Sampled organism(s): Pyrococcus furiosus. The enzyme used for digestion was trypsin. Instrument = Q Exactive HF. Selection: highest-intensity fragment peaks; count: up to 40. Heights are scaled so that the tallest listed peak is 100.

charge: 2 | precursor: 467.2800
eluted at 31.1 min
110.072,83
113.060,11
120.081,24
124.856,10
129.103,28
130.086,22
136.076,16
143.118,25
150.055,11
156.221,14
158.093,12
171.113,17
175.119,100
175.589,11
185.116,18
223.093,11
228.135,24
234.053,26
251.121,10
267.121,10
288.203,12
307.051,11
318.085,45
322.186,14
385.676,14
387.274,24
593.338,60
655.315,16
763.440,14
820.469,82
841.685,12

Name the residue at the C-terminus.
R (arginine).

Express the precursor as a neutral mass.
932.545 Da, where the mass equals 2 times (m/z − 1.00728).

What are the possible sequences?
IGGIYAIAR
Chance of being right: 99%

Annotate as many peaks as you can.
175.119: y1+, 593.338: y5+, 763.440: y7+, 820.469: y8+, 171.113: b2+, 228.135: b3+, 158.093: y1-NH3+, 143.118: a2+, 136.076: imm Y